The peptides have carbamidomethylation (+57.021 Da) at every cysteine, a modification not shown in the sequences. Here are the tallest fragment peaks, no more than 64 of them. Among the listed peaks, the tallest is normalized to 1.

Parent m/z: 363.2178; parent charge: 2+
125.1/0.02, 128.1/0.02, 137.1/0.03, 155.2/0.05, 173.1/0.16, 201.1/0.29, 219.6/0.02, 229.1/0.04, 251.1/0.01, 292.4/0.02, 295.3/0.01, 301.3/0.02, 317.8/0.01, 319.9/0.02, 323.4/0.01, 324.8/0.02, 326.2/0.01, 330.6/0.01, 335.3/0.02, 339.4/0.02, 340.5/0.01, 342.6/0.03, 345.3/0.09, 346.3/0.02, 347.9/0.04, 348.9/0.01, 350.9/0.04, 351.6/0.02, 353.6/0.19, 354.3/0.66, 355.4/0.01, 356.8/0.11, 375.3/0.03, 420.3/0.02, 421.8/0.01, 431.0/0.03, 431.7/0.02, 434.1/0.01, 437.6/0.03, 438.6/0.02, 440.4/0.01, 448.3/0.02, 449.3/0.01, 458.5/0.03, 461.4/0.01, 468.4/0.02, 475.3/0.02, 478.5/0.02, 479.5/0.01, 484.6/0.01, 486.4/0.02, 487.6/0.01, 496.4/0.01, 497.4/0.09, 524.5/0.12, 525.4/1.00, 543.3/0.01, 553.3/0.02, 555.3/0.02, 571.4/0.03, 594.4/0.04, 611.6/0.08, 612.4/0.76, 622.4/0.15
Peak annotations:
mz,ion
137.1,y1-H2O
155.2,y1
173.1,a2
201.1,b2
339.4,y3
354.3,precursor-H2O^2
525.4,y5
571.4,b6
594.4,y6-H2O
612.4,y6
Proposed peptide: LSGEAIK[Label:13C(6)15N(2)] - 0.99
Modified residues: a heavy SILAC label on K7
Elemental formula: C25[13C]6H56N6[15N]2O11
Theoretical neutral mass: 724.4211 Da
Error: -0.0 ppm
Backbone bonds with an ion: 4 of 6
Protein match: Glycine--tRNA ligase (glyQS, A6QHA8)
Protein's organism: Staphylococcus aureus
Observed mass: 724.421 Da

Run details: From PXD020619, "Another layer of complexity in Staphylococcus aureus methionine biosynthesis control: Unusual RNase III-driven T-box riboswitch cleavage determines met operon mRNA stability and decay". The origin of the sample is Staphylococcus aureus subsp. aureus str. Newman. Proteins were digested with trypsin. Precursor fragmentation: CID. Fragment m/z values are accurate only to about 0.5.